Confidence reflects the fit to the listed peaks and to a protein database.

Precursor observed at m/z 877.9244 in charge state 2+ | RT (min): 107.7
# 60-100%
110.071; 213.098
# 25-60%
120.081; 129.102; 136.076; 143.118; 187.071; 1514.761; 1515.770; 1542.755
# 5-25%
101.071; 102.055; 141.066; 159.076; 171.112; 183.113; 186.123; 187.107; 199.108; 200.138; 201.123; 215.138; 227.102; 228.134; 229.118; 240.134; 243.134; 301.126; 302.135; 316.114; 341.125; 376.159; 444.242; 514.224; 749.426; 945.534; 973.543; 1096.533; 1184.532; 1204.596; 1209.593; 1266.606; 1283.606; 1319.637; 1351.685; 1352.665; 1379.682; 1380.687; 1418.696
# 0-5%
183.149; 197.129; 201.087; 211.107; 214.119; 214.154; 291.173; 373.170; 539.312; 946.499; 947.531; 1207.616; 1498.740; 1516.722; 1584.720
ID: GISDVVFDRGGYLYHG (0.70)
Measured neutral mass: 1753.834 Da
Peaks accounted for:
110.07	imm(H)
120.08	imm(F)
136.08	imm(Y)
143.12	a2
171.11	b2
183.11	int IS-H2O
201.12	int IS
213.10	y2
240.13	b3-H2O
301.13	int YH
302.14	int SDV
373.17	b4
376.16	y3
1184.53	y10
1266.61	b12
1283.61	y11
1351.69	a13
1379.68	b13
1380.69	b13 iso1
1514.76	a14
1515.77	a14 iso1
1542.76	b14
1584.72	y14

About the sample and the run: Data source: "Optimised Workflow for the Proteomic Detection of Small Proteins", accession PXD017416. Origin (species): Bacillus subtilis subsp. subtilis str. 168. Experimental condition: strain: 168 trp+; material: cells (intracellular proteins); extract: Lys-C digest; method: Q Exactive, HCD. Precursors were fragmented using HCD.